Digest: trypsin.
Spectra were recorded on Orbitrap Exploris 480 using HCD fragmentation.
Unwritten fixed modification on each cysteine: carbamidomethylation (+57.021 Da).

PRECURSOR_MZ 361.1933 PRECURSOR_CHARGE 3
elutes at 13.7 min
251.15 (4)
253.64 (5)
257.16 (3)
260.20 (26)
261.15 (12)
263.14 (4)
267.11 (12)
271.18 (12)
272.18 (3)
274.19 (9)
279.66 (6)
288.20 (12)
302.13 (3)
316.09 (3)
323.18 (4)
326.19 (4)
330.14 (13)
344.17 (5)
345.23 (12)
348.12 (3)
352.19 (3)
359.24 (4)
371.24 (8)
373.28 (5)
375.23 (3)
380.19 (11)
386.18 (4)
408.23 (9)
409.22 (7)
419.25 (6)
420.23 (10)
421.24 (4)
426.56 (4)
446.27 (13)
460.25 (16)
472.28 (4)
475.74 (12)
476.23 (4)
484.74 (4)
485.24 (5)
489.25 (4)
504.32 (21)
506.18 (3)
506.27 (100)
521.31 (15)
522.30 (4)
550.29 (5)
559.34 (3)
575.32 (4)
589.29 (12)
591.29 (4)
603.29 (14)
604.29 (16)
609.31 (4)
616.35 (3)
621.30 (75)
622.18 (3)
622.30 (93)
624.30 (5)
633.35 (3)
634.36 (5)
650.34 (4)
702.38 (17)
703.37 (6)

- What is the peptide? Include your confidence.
  LEHLEDAVR, probability 0.99

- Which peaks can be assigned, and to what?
  - 257.16: y2-NH3+
- 274.19: y2+
- 345.23: y3+
- 352.19: a3+
- 380.19: b3+
- 420.23: y7++
- 460.25: y4+
- 475.74: y8-H2O++
- 476.23: y8-NH3++
- 484.74: y8++
- 589.29: y5+
- 702.38: y6+

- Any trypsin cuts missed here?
  None.